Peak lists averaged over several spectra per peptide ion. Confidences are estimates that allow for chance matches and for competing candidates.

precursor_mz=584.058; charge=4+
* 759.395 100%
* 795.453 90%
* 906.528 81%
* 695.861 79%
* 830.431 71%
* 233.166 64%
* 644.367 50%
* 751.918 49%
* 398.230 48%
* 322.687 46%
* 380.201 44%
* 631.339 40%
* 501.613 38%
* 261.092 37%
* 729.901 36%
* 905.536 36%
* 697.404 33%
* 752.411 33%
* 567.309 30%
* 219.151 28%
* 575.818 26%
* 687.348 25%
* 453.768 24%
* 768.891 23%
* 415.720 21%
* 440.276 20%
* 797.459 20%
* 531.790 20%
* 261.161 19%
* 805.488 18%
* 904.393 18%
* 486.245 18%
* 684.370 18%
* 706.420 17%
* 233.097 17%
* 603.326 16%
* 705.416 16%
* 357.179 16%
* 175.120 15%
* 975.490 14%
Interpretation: KAAIDNAIHQAQELAN(deam)GFHRK 99%
Mods: deamidation on N16; Elemental formula: C101H161N33O31; Bond coverage: 11 of 20; Protein's organism: Escherichia coli
Fragment ions:
y5²⁺: 322.687
int. LAN(deam)G: 357.179
y6²⁺: 380.201
y7²⁺: 415.720
y3: 440.276
b10²⁺: 531.790
b11²⁺: 567.309
b12²⁺: 631.339
y5: 644.367
b7: 684.370
b13-NH3²⁺: 687.348
b13²⁺: 695.861
b14²⁺: 752.411
y6: 759.395
y13²⁺: 768.891
b8: 797.459
y7: 830.431
y17²⁺: 975.490

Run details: The sample material stems from Escherichia coli. How were the ions fragmented? By HCD.